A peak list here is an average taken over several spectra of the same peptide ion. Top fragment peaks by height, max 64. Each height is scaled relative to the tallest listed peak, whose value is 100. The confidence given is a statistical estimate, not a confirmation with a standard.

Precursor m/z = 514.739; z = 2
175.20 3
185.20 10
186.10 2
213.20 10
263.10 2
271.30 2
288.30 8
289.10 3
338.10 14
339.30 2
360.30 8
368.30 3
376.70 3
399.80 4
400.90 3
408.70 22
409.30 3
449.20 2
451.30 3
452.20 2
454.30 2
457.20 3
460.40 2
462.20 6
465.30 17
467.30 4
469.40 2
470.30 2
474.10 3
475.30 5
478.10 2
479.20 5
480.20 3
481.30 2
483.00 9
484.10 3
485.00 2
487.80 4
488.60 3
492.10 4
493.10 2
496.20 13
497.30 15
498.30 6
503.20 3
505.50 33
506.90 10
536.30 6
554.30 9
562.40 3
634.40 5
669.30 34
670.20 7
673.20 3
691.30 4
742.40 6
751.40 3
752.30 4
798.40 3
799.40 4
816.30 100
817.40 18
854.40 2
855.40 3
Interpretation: VIM[Oxidation]DSEYR, probability 99%
Formula: C43H69N11O16S | Intensity explained: 66% | Cleavages seen: 7 of 7 | Order taken from the database: none
Peak annotations:
175.20 3 y1
185.20 10 a2
186.10 2 ?
213.20 10 b2
263.10 2 ?
271.30 2 ?
288.30 8 ?
289.10 3 ?
338.10 14 y2
339.30 2 ?
360.30 8 b3
368.30 3 ?
376.70 3 ?
399.80 4 ?
400.90 3 ?
408.70 22 y6^2+
409.30 3 ?
449.20 2 ?
451.30 3 ?
452.20 2 ?
454.30 2 ?
457.20 3 b4-H2O
460.40 2 ?
462.20 6 ?
465.30 17 y7^2+
467.30 4 y3
469.40 2 ?
470.30 2 ?
474.10 3 ?
475.30 5 b4
478.10 2 ?
479.20 5 ?
480.20 3 ?
481.30 2 ?
483.00 9 ?
484.10 3 ?
485.00 2 ?
487.80 4 ?
488.60 3 ?
492.10 4 ?
493.10 2 ?
496.20 13 ?
497.30 15 ?
498.30 6 ?
503.20 3 ?
505.50 33 parent-H2O^2+
506.90 10 ?
536.30 6 y4-H2O
554.30 9 y4
562.40 3 b5
634.40 5 ?
669.30 34 y5
670.20 7 y5 M+1
673.20 3 ?
691.30 4 b6
742.40 6 ?
751.40 3 ?
752.30 4 ?
798.40 3 y6-H2O
799.40 4 y6-NH3
816.30 100 y6
817.40 18 y6 M+1
854.40 2 b7
855.40 3 ?

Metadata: The sample under study is from Schizosaccharomyces pombe. Ions fragmented via CID. The fragment scans are low resolution (about ±0.5 m/z).